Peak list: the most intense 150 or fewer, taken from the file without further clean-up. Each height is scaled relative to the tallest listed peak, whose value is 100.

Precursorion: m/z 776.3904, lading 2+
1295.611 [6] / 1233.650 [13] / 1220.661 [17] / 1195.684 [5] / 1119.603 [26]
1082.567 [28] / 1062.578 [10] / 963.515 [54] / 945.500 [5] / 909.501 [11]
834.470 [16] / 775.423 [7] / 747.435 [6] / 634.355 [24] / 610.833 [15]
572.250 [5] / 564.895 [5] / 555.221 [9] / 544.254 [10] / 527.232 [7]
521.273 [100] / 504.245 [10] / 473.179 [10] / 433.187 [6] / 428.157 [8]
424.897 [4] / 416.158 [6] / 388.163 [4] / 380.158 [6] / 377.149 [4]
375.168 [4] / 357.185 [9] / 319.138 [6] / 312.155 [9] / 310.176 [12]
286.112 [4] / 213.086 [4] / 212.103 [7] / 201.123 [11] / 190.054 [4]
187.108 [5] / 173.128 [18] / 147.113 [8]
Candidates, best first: {"FGNNGVESILPNYK": "99%"}
Mods: none; Molecular formula: C70H106N18O22; Calculated monoisotopic mass: 1550.7729 Da; Matched intensity: 67%; Residues whose order the peaks leave open: F1-N3, P11-N12
Matched peaks:
mz,ion
521.273,y4
963.515,y8
1119.603,y10
634.355,y5
173.128,SI-CO internal
834.470,y7
1233.650,y11
310.176,y2
201.123,SI internal
473.179,b5-NH3
504.245,y4-NH3
1062.578,y9
147.113,y1
212.103,PN internal
416.158,b4-NH3
319.138,b3
433.187,b4
747.435,y6
945.500,y8-H2O
572.250,b6-NH3
375.168,PNY internal
286.112,GNN internal

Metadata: Species of origin: Arabidopsis thaliana. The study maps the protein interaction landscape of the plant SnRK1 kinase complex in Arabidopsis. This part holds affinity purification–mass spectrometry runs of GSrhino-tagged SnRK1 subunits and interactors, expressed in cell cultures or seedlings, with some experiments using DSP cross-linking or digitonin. Digest: trypsin.